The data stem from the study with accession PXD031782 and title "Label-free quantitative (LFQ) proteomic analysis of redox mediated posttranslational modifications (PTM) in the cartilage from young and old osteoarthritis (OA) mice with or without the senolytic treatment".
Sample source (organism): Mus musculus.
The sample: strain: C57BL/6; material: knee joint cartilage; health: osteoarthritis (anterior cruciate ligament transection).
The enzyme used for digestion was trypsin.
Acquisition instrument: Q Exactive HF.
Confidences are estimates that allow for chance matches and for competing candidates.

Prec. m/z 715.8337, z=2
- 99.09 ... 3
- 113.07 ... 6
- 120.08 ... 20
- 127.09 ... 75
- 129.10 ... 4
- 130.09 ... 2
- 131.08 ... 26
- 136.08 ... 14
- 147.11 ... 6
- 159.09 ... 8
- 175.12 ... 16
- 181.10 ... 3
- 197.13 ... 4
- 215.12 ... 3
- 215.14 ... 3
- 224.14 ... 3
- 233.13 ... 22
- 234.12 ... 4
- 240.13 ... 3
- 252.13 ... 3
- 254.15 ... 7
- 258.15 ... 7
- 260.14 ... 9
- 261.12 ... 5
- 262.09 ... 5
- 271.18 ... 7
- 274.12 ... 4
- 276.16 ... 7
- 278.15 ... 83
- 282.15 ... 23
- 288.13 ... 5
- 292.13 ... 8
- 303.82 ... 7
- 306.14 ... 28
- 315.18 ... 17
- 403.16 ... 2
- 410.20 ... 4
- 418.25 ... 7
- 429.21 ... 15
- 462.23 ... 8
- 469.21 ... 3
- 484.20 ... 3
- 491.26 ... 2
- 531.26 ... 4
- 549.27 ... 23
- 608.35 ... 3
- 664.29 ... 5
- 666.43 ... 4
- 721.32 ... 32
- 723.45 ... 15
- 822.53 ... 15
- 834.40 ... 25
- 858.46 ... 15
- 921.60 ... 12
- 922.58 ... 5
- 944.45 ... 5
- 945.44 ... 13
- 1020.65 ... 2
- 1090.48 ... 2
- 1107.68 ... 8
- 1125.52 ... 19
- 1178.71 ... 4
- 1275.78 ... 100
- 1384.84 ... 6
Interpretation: [Carbamidomethyl]-TFYQIGDSWEK
Conf.: favoured
Precursor neutral mass: 1429.653 Da
Fragment assignments:
120.08: imm F
129.10: y1-18
130.09: y1-17
131.08: a1
136.08: imm Y
147.11: y1
159.09: imm W
258.15: y2-18
274.12: internal-SW
276.16: y2
278.15: a2
288.13: b2-18
292.13: internal-YQ
306.14: b2
403.16: internal-SWE
462.23: y3
469.21: b3
531.26: y4-18
549.27: y4
664.29: y5
721.32: y6
834.40: y7
944.45: y8-18
945.44: y8-17
1125.52: y9